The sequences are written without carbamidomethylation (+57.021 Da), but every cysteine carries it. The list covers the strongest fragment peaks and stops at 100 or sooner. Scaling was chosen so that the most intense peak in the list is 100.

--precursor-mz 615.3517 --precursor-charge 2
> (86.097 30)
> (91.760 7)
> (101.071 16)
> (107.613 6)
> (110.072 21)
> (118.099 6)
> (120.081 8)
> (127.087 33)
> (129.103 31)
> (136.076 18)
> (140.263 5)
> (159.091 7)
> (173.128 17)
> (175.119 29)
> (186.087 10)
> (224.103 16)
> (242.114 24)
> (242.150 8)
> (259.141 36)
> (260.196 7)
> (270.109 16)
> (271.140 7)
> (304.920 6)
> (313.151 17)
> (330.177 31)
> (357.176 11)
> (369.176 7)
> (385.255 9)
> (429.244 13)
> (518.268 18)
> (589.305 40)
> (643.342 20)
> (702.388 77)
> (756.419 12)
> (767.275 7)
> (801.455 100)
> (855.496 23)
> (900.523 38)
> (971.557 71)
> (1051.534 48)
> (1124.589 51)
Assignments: 175.119 is y1; 518.268 is y6; 589.305 is y7; 702.388 is y8; 801.455 is y9; 900.523 is y10; 971.557 is y11; 259.141 is b2; 330.177 is b3; 429.244 is b4; 242.114 is b2-NH3; 313.151 is b3-NH3; 186.087 is internal GGA; 86.097 is imm. L/I
Top hit: SK[Carbamyl]AVVLATGGAGR
Confidence: 0.85
Formula: C51H92N18O17
Calculated monoisotopic mass: 1228.6888 Da
Mass error: +0.1 ppm
Share of listed intensity explained: 56%
Backbone bonds with an ion: 7 of 12
Precursor neutral mass: 1228.689 Da
Order not fixed by the main ion series: S1-K2, T8-G12

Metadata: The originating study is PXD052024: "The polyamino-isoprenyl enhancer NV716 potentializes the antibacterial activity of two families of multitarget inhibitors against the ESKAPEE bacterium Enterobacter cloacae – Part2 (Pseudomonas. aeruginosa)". The specimen is from Pseudomonas aeruginosa BWHPSA046. Sample details: strain: PAO1; material: total cell lysate; extract: streptavidin enrichment of desthiobiotin-clicked proteins. The peptides result from digestion with trypsin. Which instrument? Q Exactive Plus. Charge deconvolution was applied to those fragments whose charge was readable.